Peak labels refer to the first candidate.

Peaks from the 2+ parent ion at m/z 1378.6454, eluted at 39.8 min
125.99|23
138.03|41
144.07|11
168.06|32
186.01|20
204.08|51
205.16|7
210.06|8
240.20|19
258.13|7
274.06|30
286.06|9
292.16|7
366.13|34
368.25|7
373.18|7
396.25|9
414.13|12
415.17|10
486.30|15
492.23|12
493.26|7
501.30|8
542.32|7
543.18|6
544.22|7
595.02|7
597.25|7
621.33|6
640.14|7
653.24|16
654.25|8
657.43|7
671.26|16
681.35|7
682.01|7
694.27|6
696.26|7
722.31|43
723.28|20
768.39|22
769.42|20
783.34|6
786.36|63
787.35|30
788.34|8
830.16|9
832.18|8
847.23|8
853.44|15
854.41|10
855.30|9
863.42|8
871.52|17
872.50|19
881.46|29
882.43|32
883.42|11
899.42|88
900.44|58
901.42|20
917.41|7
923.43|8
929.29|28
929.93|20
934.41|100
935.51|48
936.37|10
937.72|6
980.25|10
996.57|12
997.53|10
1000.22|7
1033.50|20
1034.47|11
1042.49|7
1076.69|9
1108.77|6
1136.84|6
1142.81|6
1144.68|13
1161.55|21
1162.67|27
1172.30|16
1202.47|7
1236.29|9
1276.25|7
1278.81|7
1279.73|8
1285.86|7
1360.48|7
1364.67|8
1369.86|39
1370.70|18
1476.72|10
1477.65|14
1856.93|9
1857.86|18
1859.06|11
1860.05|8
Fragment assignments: 286.06: b3; 396.25: b4-H2O; 414.13: b4; 492.23: y4; 542.32: b5; 621.33: y5; 653.24: b6-H2O; 671.26: b6; 722.31: y6; 723.28: y6 13C; 768.39: b7-H2O; 786.36: b7; 787.35: b7 13C; 871.52: a8; 881.46: b8-H2O; 882.43: b8-NH3; 883.42: b8-NH3 13C; 899.42: b8; 900.44: b8 13C; 917.41: y8-NH3; 934.41: y8; 935.51: y8 13C; 996.57: b9; 1033.50: y9; 1034.47: y9 13C; 1162.67: y10; 1172.30: y21++; 1236.29: y22++; 1279.73: b12; 1285.86: y23++; 1364.67: y12; 1369.86: precursor-H2O++; 1477.65: y13; 1857.86: y17; 1859.06: y17 13C
Peptide matches: {"EGVQKEDIPPADLSDQ[Deamidated]VPDTESETR": "high, 85%", "another sequence or form": "very low, 15%"}
Elemental formula: C114H182N30O49
Calculated mass: 2755.2672 Da
Cleavages seen: 16 of 24
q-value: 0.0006
Source protein: Complement C3 (C3, P01024)
Order not fixed by the main ion series: E1-G2, P10-D12, S14-D15, P18-D19, S22-R25

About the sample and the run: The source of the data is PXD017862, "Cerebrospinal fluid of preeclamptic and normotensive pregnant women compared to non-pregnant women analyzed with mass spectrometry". Sample: Homo sapiens. Sample conditions: material: cerebrospinal fluid. Proteolytic enzyme: trypsin. Instrument used: Orbitrap Fusion Lumos. Fragmentation used: HCD. Fragment m/z values are accurate only to about 0.5.